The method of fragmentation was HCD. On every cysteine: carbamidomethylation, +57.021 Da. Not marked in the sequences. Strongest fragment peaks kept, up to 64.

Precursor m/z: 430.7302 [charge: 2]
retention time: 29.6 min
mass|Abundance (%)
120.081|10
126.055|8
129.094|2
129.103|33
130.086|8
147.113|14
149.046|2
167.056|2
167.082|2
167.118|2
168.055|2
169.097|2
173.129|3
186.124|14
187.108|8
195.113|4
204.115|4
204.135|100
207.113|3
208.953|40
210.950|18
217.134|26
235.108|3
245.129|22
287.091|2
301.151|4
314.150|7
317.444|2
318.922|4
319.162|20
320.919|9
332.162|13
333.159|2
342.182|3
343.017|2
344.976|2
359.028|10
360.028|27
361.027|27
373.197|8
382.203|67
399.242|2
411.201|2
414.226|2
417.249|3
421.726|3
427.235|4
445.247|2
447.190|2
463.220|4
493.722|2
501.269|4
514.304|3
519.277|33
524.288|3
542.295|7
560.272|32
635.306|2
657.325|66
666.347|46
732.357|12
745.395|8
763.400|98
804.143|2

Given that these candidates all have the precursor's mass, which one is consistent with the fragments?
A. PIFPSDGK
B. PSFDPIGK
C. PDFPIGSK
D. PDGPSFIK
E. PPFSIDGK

Best fit: E
Matching b and y ions: 7 for A, 7 for B, 3 for C, 3 for D and 11 for E.

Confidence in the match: confident, 99%
Explained peaks: {"147.113": "y1", "204.135": "y2", "319.162": "y3", "519.277": "y5", "666.347": "y6", "763.400": "y7", "382.203": "y7^2+", "195.113": "b2", "342.182": "b3", "542.295": "b5", "657.325": "b6", "129.103": "y1-18", "130.086": "y1-17", "186.124": "y2-18", "187.108": "y2-17", "301.151": "y3-18", "501.269": "y5-18", "745.395": "y7-18", "373.197": "y7-18^2+", "411.201": "b4-18", "524.288": "b5-18", "167.118": "a2", "514.304": "a5", "421.726": "p-18^2+", "207.113": "internal FS-28", "217.134": "internal PF-28", "235.108": "internal FS", "245.129": "internal PF", "314.150": "internal PFS-18", "332.162": "internal PFS", "445.247": "internal PFSI", "463.220": "internal FSID", "560.272": "internal PFSID", "120.081": "Imm-F"}